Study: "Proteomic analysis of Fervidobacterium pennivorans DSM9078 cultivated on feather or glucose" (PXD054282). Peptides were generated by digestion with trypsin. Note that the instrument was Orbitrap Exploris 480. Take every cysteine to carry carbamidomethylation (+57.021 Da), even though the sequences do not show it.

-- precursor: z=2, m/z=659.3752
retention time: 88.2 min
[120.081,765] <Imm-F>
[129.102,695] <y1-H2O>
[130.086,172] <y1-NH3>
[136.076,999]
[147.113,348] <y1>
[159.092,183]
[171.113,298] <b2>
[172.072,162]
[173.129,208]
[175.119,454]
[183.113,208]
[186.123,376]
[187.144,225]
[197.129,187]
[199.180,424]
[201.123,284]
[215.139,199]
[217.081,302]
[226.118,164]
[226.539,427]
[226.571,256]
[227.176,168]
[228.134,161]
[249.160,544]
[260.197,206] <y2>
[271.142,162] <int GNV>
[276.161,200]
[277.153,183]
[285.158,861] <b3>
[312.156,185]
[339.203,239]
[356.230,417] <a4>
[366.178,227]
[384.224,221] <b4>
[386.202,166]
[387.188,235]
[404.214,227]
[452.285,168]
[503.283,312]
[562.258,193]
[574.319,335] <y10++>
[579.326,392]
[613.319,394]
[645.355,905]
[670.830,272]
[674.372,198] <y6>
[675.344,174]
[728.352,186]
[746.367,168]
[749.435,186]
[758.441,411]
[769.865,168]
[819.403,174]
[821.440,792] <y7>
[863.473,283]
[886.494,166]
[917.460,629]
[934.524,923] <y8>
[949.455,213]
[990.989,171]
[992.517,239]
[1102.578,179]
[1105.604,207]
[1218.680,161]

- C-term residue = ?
  That is lysine (K).

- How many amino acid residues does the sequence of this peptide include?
  It has 12 residues.

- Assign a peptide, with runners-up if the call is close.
  LGNVLFDDALLK
Assignment confidence: high
Probably mixed in: IYDTLGTLSEQIAAVQEK (3+, m/z 660.35): b2 277.153, y3 404.214, y4 503.283, y6 645.355, y7 758.441, y8 886.494, y10 1102.578